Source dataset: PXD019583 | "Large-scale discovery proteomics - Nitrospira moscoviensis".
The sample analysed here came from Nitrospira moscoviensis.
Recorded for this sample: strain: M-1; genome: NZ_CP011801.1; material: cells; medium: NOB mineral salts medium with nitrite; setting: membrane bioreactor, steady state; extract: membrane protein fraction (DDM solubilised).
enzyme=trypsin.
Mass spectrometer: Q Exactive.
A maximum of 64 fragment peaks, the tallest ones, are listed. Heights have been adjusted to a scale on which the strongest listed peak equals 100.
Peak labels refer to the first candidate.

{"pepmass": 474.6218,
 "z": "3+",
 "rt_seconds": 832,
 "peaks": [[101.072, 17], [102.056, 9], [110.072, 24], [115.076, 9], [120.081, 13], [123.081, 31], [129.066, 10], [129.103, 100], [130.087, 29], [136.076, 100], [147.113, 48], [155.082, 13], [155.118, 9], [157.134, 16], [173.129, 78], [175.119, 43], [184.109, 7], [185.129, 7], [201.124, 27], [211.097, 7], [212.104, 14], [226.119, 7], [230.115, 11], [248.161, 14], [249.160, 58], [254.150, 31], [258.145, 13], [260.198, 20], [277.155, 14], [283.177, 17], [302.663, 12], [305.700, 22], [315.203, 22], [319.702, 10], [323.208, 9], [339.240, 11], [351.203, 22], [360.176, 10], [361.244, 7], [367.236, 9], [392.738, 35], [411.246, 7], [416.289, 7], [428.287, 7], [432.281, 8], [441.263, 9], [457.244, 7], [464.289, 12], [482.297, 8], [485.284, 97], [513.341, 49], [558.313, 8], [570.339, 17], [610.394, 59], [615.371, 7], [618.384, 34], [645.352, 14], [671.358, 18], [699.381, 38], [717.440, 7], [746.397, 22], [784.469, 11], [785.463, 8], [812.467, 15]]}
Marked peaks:
147.113  y1 +K
260.198  y2 +I
416.289  y4 +GV
513.341  y5 +P
610.394  y6 +P
305.700  y6²⁺
570.339  b5
699.381  b6 +E
812.467  b7 +L
129.103  y1-H2O
130.087  y1-NH3
784.469  a7
254.150  internal PGV
351.203  internal PPGV
367.236  internal PGVI
464.289  internal PPGVI
102.056  immonium E
Top hit: LKRGDELPPGVIK
Chance of being right: 99%
PTMs: none
Theoretical neutral mass: 1420.8402 Da
Precursor mass error: +2.4 ppm
Intensity explained: 35%
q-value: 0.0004
Protein: DNA-directed RNA polymerase subunit beta (rpoB, A0A0K2GAJ6)
Position in protein: 1064-1076
Protein's organism: Nitrospira moscoviensis
Order not shown by the fragments: L1-D5, G10-V11
Probably co-isolated: SLTSFHVR, 2+, precursor 473.76. Ions: y1 175.119, b2 201.124, y3 411.246, y4 558.313, y5 645.352, y6 746.397